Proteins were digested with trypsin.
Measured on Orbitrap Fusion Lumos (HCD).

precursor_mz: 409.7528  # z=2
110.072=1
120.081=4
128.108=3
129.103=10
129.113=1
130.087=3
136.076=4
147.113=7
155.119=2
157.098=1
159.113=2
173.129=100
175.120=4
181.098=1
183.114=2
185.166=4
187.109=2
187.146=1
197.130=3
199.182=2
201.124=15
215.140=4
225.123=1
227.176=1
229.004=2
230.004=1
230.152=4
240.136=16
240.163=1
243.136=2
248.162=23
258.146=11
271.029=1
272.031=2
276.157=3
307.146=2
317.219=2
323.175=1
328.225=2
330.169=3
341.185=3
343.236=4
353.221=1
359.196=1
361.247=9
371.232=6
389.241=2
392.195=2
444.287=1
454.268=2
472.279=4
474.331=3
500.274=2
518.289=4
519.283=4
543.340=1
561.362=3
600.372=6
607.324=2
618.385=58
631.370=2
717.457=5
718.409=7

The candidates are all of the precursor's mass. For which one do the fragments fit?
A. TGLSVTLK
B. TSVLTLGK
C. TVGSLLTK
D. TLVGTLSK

Best fit: C
Counting the matched b and y ions gives 4 for A, 3 for B, 9 for C and 5 for D.

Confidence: almost certain, 99%
Labelled peaks: 129.103: y1-H2O | 130.087: y1-NH3 | 147.113: y1 | 157.098: internal-VG | 173.129: a2 | 183.114: b2-H2O | 187.146: internal-LT-CO | 197.130: internal-LT-H2O | 199.182: internal-LL-CO | 201.124: b2 | 215.140: internal-LT | 227.176: internal-LL | 230.152: a3 | 240.136: b3-H2O | 248.162: y2 | 258.146: b3 | 328.225: internal-LLT | 343.236: y3-H2O | 361.247: y3 | 371.232: internal-GSLL | 474.331: y4 | 561.362: y5 | 600.372: y6-H2O | 618.385: y6 | 717.457: y7